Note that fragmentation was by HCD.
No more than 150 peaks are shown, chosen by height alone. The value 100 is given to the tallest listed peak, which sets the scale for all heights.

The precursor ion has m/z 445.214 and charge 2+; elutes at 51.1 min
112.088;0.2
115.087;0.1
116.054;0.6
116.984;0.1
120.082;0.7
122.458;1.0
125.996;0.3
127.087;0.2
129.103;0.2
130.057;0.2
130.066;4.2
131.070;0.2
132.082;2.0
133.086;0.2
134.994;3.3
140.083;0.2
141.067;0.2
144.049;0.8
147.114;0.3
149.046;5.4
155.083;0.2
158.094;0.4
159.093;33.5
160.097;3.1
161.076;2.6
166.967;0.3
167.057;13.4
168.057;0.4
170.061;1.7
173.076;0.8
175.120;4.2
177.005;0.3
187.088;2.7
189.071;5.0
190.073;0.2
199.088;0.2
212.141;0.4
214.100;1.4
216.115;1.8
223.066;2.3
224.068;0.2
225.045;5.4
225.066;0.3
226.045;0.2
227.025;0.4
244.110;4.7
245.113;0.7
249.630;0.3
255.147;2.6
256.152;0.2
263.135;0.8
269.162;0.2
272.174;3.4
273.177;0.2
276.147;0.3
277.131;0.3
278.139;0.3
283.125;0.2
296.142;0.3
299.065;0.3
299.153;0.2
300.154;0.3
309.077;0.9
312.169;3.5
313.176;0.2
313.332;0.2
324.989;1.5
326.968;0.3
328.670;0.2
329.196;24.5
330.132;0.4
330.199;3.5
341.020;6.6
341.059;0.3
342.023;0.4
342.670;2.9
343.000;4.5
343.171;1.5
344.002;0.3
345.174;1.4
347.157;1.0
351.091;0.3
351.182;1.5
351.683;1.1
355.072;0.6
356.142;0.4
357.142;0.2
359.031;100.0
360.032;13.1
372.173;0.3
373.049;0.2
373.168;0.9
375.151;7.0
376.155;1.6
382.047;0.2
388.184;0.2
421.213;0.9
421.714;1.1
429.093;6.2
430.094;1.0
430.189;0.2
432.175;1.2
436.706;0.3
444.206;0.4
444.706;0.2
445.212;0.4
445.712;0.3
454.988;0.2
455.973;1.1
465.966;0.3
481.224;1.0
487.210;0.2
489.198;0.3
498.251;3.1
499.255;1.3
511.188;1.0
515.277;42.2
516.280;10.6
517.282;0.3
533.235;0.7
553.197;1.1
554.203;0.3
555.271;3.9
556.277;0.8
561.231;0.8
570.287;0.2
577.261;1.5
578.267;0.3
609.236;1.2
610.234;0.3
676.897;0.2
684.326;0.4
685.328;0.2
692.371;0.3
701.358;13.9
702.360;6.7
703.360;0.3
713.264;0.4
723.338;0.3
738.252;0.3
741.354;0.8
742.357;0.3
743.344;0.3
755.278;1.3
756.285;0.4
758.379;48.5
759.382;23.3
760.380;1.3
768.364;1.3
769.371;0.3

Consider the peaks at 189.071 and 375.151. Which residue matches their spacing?
The step is 186.080; tryptophan (W) has residue mass 186.079 and matches it.

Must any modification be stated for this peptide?
No.

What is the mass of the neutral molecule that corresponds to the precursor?
888.413 Da, i.e. (m/z − 1.00728) × 2.

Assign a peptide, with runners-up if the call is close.
MGWWGPR (confidence 99%)

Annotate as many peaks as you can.
175.120 y1 | 272.174 y2 | 329.196 y3 | 515.277 y4 | 701.358 y5 | 351.182 y5²⁺ | 758.379 y6 | 189.071 b2 | 375.151 b3 | 561.231 b4 | 158.094 y1-NH3 | 255.147 y2-NH3 | 312.169 y3-NH3 | 498.251 y4-NH3 | 249.630 y4-NH3²⁺ | 684.326 y5-NH3 | 342.670 y5-NH3²⁺ | 741.354 y6-NH3 | 161.076 a2 | 347.157 a3 | 533.235 a4 | 445.212 p²⁺ | 127.087 int GP-CO | 155.083 int GP | 216.115 int GW-CO | 244.110 int GW | 345.174 int WW-CO | 373.168 int WW | 430.189 int GWW | 487.210 int GWWG | 112.088 imm R-NH3 | 159.093 imm W | 160.097 imm W M+1 | 190.073 b2 M+1 | 245.113 int GW M+1 | 256.152 y2-NH3 M+1 | 273.177 y2 M+1 | 330.199 y3 M+1 | 343.171 y5-NH3²⁺ M+1 | 351.683 y5²⁺ M+1 | 376.155 b3 M+1 | 445.712 p²⁺ M+1 | 499.255 y4-NH3 M+1 | 516.280 y4 M+1 | 517.282 y4 M+2 | 685.328 y5-NH3 M+1 | 702.360 y5 M+1 | 703.360 y5 M+2 | 742.357 y6-NH3 M+1 | 759.382 y6 M+1 | 760.380 y6 M+2

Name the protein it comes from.
Neuferricin (CYB5D2, Q8WUJ1), residues 26 to 32.

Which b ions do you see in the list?
b2, b3 and b4.

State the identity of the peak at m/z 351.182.
m/z 351.182 is due to y5²⁺, that is, the last 5 residues (WWGPR), charge 2+.

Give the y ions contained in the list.
y1, y2, y3, y4, y5 and y6.